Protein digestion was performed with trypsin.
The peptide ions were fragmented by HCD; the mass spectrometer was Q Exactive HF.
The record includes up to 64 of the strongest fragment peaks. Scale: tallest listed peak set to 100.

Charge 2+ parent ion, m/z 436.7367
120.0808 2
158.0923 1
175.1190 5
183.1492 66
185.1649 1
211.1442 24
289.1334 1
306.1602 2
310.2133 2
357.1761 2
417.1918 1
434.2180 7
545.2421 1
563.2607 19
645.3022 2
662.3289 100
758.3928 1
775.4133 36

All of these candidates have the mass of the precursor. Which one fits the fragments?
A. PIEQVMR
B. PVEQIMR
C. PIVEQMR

C (PIVEQMR).

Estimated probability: 99%
Matched peaks:
158.0923 y1-NH3
175.1190 y1
183.1492 a2
211.1442 b2
289.1334 y2-NH3
306.1602 y2
310.2133 b3
357.1761 int. VEQ
417.1918 y3-NH3
434.2180 y3
563.2607 y4
645.3022 y5-NH3
662.3289 y5
758.3928 y6-NH3
775.4133 y6